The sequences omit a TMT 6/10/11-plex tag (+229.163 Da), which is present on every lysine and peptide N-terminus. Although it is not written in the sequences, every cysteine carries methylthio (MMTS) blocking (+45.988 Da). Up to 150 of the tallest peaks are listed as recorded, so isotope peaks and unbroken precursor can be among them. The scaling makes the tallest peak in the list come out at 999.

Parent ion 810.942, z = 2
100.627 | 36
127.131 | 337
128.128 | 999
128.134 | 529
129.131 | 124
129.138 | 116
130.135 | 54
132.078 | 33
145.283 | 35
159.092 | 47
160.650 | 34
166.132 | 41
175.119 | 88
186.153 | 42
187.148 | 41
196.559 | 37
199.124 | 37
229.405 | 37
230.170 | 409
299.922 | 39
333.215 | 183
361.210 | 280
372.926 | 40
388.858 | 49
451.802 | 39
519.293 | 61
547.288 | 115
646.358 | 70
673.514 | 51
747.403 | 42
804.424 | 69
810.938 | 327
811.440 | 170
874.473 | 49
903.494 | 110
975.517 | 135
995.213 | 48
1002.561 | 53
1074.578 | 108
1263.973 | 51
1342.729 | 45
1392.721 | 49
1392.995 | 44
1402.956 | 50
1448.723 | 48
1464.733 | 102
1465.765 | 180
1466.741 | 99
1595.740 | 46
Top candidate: MWVTGVVTQGASR (99%)
Modified residues: only the fixed ones
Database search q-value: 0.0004
Order not shown by the fragments: T8-S12
Ion assignments:
reporter ion: 127.131
reporter ion: 128.128
reporter ion: 128.134
reporter ion: 129.131
reporter ion: 129.138
reporter ion: 130.135
imm. W: 159.092
y1: 175.119
whole tag: 230.170
a1: 333.215
b1: 361.210
a2: 519.293
b2: 547.288
b3: 646.358
b4: 747.403
b5: 804.424
parent 2+: 810.938
parent 2+ isotope: 811.440
y9: 874.473
b6: 903.494
y10: 975.517
b7: 1002.561
y11: 1074.578

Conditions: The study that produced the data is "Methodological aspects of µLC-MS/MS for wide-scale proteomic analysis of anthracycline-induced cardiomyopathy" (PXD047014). Biological source: Oryctolagus cuniculus. Experimental condition: strain: New Zealand White; material: left ventricular myocardium; tmt channels: daunorubicin-treated and saline control, 3 animals each. Enzymatic digestion was performed using trypsin. The mass spectrometer used was Q Exactive, with HCD as the fragmentation method.